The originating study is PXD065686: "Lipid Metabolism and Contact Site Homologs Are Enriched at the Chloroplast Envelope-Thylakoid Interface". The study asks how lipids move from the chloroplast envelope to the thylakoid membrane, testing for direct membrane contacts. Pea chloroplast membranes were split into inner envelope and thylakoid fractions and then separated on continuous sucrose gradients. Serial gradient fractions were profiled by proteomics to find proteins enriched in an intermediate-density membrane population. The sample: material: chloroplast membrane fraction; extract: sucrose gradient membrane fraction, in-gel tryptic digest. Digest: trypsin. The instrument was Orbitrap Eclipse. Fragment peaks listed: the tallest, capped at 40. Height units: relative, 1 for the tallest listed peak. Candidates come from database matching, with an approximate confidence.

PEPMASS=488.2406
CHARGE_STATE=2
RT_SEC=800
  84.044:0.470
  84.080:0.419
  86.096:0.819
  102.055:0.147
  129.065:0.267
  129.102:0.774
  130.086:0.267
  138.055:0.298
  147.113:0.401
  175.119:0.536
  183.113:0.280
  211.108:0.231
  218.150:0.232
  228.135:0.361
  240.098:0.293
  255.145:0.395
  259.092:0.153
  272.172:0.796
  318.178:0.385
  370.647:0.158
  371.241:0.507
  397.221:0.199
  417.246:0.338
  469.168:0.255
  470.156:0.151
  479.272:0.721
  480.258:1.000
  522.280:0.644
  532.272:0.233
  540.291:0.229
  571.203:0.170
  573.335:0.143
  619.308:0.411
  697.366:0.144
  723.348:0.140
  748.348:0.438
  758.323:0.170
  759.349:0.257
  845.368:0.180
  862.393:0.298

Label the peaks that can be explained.
m/z 84.044: imm E-H2O
m/z 84.080: imm K-NH3
m/z 86.096: imm L/I
m/z 102.055: imm E
m/z 129.102: y(1)-H2O
m/z 130.086: y(1)-NH3
m/z 147.113: y(1)
m/z 211.108: b(2)-NH3
m/z 228.135: b(2)
m/z 318.178: y(3)
m/z 417.246: y(4)
m/z 532.272: y(5)
m/z 619.308: y(6)
m/z 748.348: y(7)
m/z 845.368: y(8)-NH3
m/z 862.393: y(8)

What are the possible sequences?
1. LNESDVGNK (0.99)

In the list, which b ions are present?
b2.